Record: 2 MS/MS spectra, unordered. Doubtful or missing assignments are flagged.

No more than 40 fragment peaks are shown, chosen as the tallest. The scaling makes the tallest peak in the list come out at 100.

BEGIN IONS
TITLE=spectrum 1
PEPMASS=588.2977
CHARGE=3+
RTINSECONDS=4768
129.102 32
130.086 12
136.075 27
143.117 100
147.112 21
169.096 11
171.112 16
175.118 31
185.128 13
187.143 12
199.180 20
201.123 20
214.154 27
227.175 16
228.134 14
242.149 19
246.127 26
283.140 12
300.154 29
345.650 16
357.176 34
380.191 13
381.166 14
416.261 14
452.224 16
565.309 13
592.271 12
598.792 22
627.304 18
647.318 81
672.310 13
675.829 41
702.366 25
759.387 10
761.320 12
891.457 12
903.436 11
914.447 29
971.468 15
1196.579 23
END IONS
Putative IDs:
- (cam)-IADLPPANPDHIGGYR	75%
- IADLPPANPDH(cam)IGGYR	5%
- another sequence or form	20%
Peak identities, taking the likeliest candidate: 143.117 a1, 647.318 y12^2, 357.176 b3, 175.118 y1, 914.447 y8, 300.154 int ADL, 136.075 Y immonium, 214.154 a2, 702.366 y6, 1196.579 y11, 598.792 y11^2, 242.149 b2, 171.112 b1, 452.224 y4, 228.134 int IGG, 380.191 int PPAN, 565.309 y5, 283.140 int PAN, 592.271 int PPANPD, 169.096 int PA

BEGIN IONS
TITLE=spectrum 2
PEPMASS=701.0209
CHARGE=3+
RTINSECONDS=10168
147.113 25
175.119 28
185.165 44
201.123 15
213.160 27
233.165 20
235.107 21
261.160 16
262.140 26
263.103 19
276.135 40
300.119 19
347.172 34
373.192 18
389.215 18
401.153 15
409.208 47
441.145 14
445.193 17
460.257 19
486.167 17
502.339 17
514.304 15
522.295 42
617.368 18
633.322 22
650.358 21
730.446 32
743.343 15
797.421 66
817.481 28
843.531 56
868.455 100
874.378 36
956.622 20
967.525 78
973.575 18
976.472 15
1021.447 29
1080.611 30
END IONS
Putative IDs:
- VLC(cam)APDSMFIVAFQLFDK	99%
PTMs: carbamidomethylation on C3; Theoretical neutral mass: 2100.0424 Da; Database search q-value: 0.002; Protein's organism: Mus musculus
Peak identities: 868.455 y7, 967.525 y8, 797.421 y6, 409.208 y3, 185.165 a2, 522.295 y4, 276.135 int FQ, 874.378 b8, 347.172 int AFQ, 1080.611 y9, 1021.447 b9, 213.160 b2, 262.140 y2, 147.113 y1, 633.322 y5-NH3, 235.107 int FD-CO, 650.358 y5, 233.165 int FI-CO, 460.257 int AFQL, 263.103 int FD, 300.119 int PDS, 373.192 b3, 261.160 int FI, 743.343 b7

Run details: Source organism: Mus musculus. The sample: genotype: wild type. Peptides were generated by digestion with trypsin. Fragment spectra were generated by HCD and measured on Q Exactive Plus.